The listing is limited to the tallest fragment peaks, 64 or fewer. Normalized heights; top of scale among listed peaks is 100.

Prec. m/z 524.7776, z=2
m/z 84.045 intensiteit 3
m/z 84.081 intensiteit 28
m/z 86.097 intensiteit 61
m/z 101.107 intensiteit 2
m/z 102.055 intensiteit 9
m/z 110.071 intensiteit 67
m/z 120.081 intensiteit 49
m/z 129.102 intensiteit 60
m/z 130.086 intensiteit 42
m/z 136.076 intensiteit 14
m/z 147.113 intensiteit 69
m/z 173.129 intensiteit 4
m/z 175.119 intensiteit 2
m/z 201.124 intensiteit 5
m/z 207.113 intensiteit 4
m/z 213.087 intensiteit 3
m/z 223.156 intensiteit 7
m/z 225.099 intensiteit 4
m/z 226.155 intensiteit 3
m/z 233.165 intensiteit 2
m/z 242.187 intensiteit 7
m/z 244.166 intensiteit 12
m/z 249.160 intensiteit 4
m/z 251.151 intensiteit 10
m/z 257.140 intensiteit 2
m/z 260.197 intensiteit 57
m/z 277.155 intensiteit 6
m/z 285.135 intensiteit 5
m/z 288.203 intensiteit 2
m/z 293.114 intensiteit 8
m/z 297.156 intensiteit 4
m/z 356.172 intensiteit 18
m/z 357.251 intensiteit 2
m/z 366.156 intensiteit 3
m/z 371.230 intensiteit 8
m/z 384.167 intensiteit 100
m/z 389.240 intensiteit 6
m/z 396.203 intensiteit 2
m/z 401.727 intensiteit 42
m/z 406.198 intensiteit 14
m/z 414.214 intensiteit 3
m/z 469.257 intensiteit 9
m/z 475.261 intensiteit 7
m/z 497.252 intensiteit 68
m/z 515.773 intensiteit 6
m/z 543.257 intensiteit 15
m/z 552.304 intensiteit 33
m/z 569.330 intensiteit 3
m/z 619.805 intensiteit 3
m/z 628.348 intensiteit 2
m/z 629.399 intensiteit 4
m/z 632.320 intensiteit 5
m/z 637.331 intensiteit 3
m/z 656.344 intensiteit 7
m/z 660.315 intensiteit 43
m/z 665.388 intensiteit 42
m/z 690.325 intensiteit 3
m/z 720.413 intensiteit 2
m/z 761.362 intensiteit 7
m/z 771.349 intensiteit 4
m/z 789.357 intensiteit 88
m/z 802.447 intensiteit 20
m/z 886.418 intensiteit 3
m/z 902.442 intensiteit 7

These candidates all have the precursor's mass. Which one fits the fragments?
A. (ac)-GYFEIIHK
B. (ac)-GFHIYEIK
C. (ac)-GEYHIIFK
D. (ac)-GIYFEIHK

Answer: B
Ion types: b and y; matched: 3 for A, 13 for B, 3 for C and 3 for D.

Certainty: very strong
Fragment assignments:
immonium E-H2O: 84.045
immonium K-NH3: 84.081
immonium L/I: 86.097
immonium K: 101.107
immonium E: 102.055
immonium H: 110.071
immonium F: 120.081
y1-H2O: 129.102
y1-NH3: 130.086
immonium Y: 136.076
y1: 147.113
internal HI-CO: 223.156
y2-H2O: 242.187
internal IY-CO: 249.160
internal HI: 251.151
internal FH-CO: 257.140
y2: 260.197
internal IY: 277.155
internal FH: 285.135
internal YE: 293.114
a3: 356.172
b3-H2O: 366.156
y3-H2O: 371.230
b3: 384.167
y3: 389.240
y6++: 401.727
internal IYE: 406.198
internal HIY: 414.214
a4: 469.257
y7++: 475.261
b4: 497.252
precursor-H2O++: 515.773
internal HIYE: 543.257
y4: 552.304
a5: 632.320
b5: 660.315
y5: 665.388
a6: 761.362
b6-H2O: 771.349
b6: 789.357
y6: 802.447
b7: 902.442